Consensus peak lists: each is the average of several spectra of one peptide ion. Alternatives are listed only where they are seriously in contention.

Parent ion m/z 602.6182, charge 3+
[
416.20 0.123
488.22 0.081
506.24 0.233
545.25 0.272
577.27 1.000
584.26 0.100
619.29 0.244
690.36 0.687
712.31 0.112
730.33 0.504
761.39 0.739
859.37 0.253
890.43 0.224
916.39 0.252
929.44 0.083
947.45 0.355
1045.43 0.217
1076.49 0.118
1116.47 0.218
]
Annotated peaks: y(4) at 506.24; y(5) +A at 577.27; y(6) +I at 690.36; y(7) +A at 761.39; y(8) +E at 890.43; y(9) +G at 947.45; y(10) +E at 1076.49; b(5) at 545.25; b(7) +GQ at 730.33; b(8) +E at 859.37; b(9) +G at 916.39; b(10) +E at 1045.43; b(11) +A at 1116.47; y(4)-H2O at 488.22; y(9)-H2O at 929.44; b(6)-H2O at 584.26; b(7)-H2O at 712.31
Proposed sequence: KDATEGQEGEAIAEETK [0.99]
Modified residues: none
Bond coverage: 8 of 16
Order not fixed by the main ion series: K1-E5, G6-Q7, E14-K17

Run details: The sample was taken from Zea mays. The fragments were produced by CID.